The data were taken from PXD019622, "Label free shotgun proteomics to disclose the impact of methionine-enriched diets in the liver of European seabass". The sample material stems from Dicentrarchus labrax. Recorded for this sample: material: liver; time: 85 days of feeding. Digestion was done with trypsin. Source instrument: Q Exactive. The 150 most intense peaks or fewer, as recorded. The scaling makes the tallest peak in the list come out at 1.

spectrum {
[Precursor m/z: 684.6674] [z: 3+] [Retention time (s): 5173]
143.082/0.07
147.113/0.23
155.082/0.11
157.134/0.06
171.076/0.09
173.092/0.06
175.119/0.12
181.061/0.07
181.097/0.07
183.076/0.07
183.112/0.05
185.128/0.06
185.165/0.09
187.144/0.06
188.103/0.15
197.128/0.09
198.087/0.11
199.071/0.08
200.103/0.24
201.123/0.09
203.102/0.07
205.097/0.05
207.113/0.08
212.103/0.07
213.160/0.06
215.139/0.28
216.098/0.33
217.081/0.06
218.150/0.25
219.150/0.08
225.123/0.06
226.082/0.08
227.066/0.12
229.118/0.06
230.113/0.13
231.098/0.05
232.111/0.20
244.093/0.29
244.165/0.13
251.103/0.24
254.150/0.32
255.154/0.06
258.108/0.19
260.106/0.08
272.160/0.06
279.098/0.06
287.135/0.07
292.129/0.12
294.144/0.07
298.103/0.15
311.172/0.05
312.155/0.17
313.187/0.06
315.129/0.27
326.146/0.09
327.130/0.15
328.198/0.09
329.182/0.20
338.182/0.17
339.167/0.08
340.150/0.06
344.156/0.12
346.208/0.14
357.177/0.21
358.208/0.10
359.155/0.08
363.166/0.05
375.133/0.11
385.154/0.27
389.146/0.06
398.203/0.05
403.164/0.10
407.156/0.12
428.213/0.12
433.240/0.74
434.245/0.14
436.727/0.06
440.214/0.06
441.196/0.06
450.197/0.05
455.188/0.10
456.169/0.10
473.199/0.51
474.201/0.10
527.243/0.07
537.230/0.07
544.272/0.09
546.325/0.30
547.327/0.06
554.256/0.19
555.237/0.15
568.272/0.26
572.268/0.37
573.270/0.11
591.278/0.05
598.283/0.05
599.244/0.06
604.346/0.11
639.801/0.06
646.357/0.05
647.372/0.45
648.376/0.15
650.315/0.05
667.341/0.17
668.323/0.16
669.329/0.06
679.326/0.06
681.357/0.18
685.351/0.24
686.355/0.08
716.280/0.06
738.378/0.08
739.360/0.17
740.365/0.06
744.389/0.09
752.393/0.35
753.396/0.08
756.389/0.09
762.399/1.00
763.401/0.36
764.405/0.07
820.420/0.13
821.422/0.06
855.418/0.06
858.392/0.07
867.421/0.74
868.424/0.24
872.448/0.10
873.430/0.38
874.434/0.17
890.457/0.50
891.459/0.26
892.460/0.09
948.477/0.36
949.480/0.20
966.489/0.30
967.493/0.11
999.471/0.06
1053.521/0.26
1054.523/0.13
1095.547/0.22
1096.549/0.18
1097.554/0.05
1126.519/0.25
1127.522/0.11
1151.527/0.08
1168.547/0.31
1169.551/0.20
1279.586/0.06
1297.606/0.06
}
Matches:
1. NTQEVLAQDYQDTLSQAK	confident, 99%
Monoisotopic mass: 2050.9807 Da
Mass error: -0.2 ppm
Matched intensity: 66%
Bond coverage: 15 of 17
Protein: IQ motif containing GTPase activating protein 2 (iqgap2, A0A8C4IQQ0)
Precursor neutral mass: 2050.980 Da
Order taken from the database: N1-T2, L6-A7
Fragment ions: y1 at 147.11, internal-LA-CO at 157.13, internal-LA at 185.13, internal-VL-CO at 185.17, internal-TL-CO at 187.14, a2 at 188.10, internal-TL-H2O at 197.13, b2-H2O at 198.09, b2-NH3 at 199.07, internal-AQ at 200.10, y2-NH3 at 201.12, internal-TQ-H2O at 212.10, internal-VL at 213.16, internal-TL at 215.14, b2 at 216.10, internal-DT at 217.08, y2 at 218.15, internal-EV at 229.12, internal-TQ at 230.11, internal-QD at 244.09, internal-DY-CO at 251.10, internal-QE at 258.11, internal-DY at 279.10, internal-SQA at 287.14, internal-YQ at 292.13, internal-LAQ at 313.19, internal-AQD at 315.13, b3-H2O at 326.15, b3-NH3 at 327.13, y3-H2O at 328.20, y3-NH3 at 329.18, internal-QEV-H2O at 339.17, b3 at 344.16, y3 at 346.21, internal-QEV at 357.18, internal-TQE at 359.16, internal-QDY at 407.16, internal-LAQD at 428.21, y4 at 433.24, y4 isotope at 434.25, y8-H2O 2+ at 436.73, b4-H2O at 455.19, b4-NH3 at 456.17, b4 at 473.20, b4 isotope at 474.20, a5 at 544.27, y5 at 546.33, y5 isotope at 547.33, b5-H2O at 554.26, b5-NH3 at 555.24, b5 at 572.27, b5 isotope at 573.27, y11-H2O 2+ at 639.80, y6 at 647.37, y6 isotope at 648.38, b6-H2O at 667.34, b6-NH3 at 668.32, b6-NH3 isotope at 669.33, b7-H2O at 738.38, b7-NH3 at 739.36, b7-NH3 isotope at 740.37, y7-H2O at 744.39, b7 at 756.39, y7 at 762.40, y7 isotope at 763.40, y7 2nd isotope at 764.41, b8-NH3 at 867.42, b8-NH3 isotope at 868.42, y8-H2O at 872.45, y8-NH3 at 873.43, y8-NH3 isotope at 874.43, y8 at 890.46, y8 isotope at 891.46, y8 2nd isotope at 892.46, b9 at 999.47, y9 at 1053.52, y9 isotope at 1054.52, y10-NH3 at 1151.53, y10 at 1168.55, y10 isotope at 1169.55, y11-NH3 at 1279.59